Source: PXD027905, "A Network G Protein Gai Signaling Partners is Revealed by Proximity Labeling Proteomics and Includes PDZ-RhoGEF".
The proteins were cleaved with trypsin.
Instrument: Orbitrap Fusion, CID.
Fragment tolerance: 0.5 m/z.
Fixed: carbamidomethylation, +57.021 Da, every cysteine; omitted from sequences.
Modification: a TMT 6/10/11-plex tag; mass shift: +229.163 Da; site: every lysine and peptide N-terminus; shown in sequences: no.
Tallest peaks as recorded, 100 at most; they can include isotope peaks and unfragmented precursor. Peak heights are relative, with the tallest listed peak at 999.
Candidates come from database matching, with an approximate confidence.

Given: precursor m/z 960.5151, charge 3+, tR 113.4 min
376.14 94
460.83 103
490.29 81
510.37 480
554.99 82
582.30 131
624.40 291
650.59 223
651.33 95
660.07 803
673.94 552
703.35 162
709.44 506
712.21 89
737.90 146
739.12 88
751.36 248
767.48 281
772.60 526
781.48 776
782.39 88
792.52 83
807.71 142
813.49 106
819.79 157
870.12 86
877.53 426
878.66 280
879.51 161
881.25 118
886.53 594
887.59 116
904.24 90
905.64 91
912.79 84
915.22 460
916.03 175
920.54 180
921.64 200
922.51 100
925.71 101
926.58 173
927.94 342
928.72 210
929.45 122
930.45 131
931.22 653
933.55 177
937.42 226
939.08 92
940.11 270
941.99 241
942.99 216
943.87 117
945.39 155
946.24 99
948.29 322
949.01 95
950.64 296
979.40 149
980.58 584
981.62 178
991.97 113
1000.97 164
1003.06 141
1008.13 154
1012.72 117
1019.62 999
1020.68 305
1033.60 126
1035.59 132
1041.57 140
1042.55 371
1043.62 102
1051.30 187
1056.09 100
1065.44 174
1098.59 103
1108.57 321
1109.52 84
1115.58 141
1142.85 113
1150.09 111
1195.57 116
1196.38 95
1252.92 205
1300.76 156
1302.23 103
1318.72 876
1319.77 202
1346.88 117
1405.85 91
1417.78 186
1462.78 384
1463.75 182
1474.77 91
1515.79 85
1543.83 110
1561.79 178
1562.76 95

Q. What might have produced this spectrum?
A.
- QHSPIQVPMVAGSPLGATQTCNK: almost certain

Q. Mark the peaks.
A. 460.83 b6^2+ | 490.29 y2 | 510.37 b7^2+ | 554.99 y8^2+ | 582.30 b3 | 624.40 b9^2+ | 660.07 y10^2+ | 673.94 b10^2+ | 703.35 y11^2+ | 709.44 b11^2+ | 737.90 b12^2+ | 751.36 y4 | 767.48 y13^2+ | 772.60 b13-H2O^2+ | 781.48 b13^2+ | 792.52 b5 | 877.53 b15-H2O^2+ | 879.51 y5 | 886.53 b15^2+ | 915.22 b16^2+ | 920.54 b6 | 931.22 y16^2+ | 950.64 b17^2+ | 980.58 y6 or y17^2+ | 1000.97 b18^2+ | 1019.62 b7 | 1020.68 b7 isotope | 1033.60 y7-H2O | 1108.57 y8 | 1109.52 y8 isotope | 1115.58 b20^2+ | 1150.09 y20^2+ | 1195.57 b21^2+ | 1252.92 b22^2+ or y22-H2O^2+ | 1300.76 y10-H2O | 1318.72 y10 | 1319.77 y10 isotope | 1405.85 y11 | 1417.78 b11 | 1462.78 y12 | 1463.75 y12 isotope | 1474.77 b12 | 1543.83 b13-H2O | 1561.79 b13 | 1562.76 b13 isotope